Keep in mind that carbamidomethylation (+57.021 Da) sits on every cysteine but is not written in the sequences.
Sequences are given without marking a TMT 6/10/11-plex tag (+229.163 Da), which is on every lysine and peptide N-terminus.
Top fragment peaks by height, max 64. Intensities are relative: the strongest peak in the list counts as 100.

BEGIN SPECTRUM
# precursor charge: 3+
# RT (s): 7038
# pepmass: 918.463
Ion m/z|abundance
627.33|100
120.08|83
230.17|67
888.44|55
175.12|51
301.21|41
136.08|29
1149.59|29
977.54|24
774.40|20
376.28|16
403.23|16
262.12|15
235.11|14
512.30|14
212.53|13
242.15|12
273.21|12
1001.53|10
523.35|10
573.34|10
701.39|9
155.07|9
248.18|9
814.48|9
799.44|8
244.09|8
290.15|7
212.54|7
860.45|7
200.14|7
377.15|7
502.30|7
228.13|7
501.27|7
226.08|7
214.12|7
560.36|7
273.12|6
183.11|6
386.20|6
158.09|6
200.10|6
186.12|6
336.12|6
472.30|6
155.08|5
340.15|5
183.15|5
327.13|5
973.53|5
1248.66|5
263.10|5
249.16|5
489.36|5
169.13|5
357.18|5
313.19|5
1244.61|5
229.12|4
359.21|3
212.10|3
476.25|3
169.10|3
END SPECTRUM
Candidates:
1. APNDFNLQDFNVGDYIQAVLDR (near certain)
Mods: only the fixed ones
Molecular formula: C120[13C]4H186N31[15N]O39
Calculated mass: 2752.3659 Da
Matched intensity: 84%
Bonds covered: 17 of 21
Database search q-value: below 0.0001
From protein: Glycogen phosphorylase, liver form (Pygl, Q9ET01)
Protein positions: 249-270
Order not fixed by the main ion series: P2-N3, Q8-D9, F10-N11, G13-D14
Annotated peaks:
mz,ion
120.08,imm. F
136.08,imm. Y
158.09,y1-NH3
175.12,y1
186.12,NV-CO internal
200.10,QA internal
200.14,NL-CO internal
212.10,PN internal
214.12,NV internal
228.13,NL internal
229.12,LD internal
230.17,tag ion
235.11,DF-CO internal
242.15,LQ internal
244.09,QD internal
262.12,FN internal
263.10,DF internal
273.12,y2-NH3
273.21,a1
290.15,y2
301.21,b1
313.19,IQA internal
327.13,PND internal
336.12,GDY internal
357.18,LQD internal
377.15,NDF internal
386.20,y3-NH3
403.23,y3
476.25,YIQA internal
502.30,y4
512.30,b3
573.34,y5
627.33,b4
701.39,y6
774.40,b5
814.48,y7
860.45,a6
888.44,b6
973.53,a7
977.54,y8
1001.53,b7
1149.59,y10
1244.61,b9
1248.66,y11

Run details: Sample origin: Mus musculus. Conditions of this sample: material: liver. Protease for the digest: trypsin. Run on Q Exactive HF.